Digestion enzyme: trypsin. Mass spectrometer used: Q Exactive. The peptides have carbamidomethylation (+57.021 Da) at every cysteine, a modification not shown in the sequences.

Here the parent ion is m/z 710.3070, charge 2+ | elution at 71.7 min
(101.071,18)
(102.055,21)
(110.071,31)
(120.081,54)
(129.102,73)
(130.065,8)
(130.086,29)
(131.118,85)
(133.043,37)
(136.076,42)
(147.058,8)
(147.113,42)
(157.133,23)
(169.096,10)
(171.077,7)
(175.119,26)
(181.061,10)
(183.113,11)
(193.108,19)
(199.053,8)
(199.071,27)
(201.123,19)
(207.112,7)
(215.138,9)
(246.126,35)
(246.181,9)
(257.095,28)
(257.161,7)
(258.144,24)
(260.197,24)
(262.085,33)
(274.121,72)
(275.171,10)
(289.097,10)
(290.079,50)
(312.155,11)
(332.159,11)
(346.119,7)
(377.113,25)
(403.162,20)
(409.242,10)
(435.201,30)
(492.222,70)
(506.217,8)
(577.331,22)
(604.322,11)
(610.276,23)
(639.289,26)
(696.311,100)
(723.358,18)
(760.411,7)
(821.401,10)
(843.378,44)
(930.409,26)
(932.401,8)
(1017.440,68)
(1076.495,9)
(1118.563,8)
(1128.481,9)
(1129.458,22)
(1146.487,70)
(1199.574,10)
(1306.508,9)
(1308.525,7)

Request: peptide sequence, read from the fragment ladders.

With a charge of 2+, the precursor at m/z 710.3070 amounts to 1418.599 Da as a neutral molecule.

y ions, from the C-terminus, starting at water plus a proton (19.018):
y1 147.113: +128.095 = K
y2 275.171: +128.058 = Q
y3 435.201: +160.030 = C(+57.02)
y4 492.222: +57.021 = G
y5 639.289: +147.067 = F
y6 696.311: +57.022 = G
y7 843.378: +147.067 = F
y8 930.409: +87.031 = S
y9 1017.440: +87.031 = S
y10 1146.487: +129.047 = E
y11 1306.508: +160.021 = C(+57.02)
Delta (MH+ - last y): 113.10 = L/I

From the N-terminus, the b series, with one proton (1.007) as its origin:
b2 274.121: +273.114 = a gap consistent with C(+57.02) + L/I, or S + W
b3 403.162: +129.041 = E

So the match is ICESSFGFGCQK, and its mass works out to 1418.596 Da. Note that the steps do not separate L from I.

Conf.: confident
Interpreted peaks:
101.071 Imm-Q
102.055 Imm-E
120.081 Imm-F
129.102 y1-H2O
130.086 y1-NH3
133.043 Imm-C(cam)
147.113 y1
246.126 a2
257.161 y2-H2O
258.144 y2-NH3
262.085 CE-CO internal
274.121 b2
275.171 y2
289.097 CQ internal
290.079 CE internal
346.119 GCQ internal
377.113 CES internal
403.162 b3
435.201 y3
492.222 y4
639.289 y5
696.311 y6
843.378 y7
930.409 y8
1017.440 y9
1128.481 y10-H2O
1129.458 y10-NH3
1146.487 y10
1306.508 y11